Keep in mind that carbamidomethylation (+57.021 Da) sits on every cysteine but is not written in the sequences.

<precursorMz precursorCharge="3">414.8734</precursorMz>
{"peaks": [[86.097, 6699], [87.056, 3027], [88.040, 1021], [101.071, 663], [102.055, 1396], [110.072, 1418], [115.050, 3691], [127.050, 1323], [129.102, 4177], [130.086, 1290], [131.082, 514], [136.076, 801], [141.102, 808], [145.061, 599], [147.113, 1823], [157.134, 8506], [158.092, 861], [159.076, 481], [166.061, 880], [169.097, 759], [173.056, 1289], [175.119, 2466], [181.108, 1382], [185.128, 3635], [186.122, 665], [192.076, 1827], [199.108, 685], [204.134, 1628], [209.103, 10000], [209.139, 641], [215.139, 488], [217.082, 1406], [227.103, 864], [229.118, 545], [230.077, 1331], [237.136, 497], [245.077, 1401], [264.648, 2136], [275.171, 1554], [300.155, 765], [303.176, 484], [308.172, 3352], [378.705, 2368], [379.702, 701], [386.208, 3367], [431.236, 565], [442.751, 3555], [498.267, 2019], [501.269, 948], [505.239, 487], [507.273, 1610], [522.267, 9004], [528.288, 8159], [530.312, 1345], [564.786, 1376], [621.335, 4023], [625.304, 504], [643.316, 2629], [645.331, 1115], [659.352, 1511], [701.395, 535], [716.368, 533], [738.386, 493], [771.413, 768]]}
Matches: {"GGDELNRPEAGK": "99%"}
Chemical formula: C50H83N17O20 | Calculated monoisotopic mass: 1241.6000 Da | Mass error: -1.3 ppm | Matched intensity: 33% | Bonds covered: 8 of 11 | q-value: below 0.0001 | Protein: Lipoprotein (MXAN_2188, Q1DAB2) | Residues: 371-382 | Precursor neutral mass: 1241.598 Da | Residues whose order the peaks leave open: N6-R7, P8-E9
Annotated peaks: {"imm. L/I": 86.097, "a2": 87.056, "imm. D": 88.040, "imm. E": 102.055, "b2": 115.050, "y1-18": 129.102, "y1-17": 130.086, "y1": 147.113, "y2-18": 186.122, "y2": 204.134, "b3": 230.077, "y3": 275.171, "y7(2+)": 386.208, "y8(2+)": 442.751, "y9-18(2+)": 498.267, "y5": 501.269, "y9(2+)": 507.273, "y10(2+)": 564.786, "y7": 771.413}

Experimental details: The sample analysed here came from Myxococcus xanthus DK 1622. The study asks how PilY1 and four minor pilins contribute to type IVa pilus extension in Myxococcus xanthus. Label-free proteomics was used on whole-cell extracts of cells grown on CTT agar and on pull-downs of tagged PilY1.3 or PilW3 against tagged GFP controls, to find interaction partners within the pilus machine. Recorded for this sample: strain: DK1622 derivative. The proteins had been digested by trypsin. MS instrument: Q Exactive.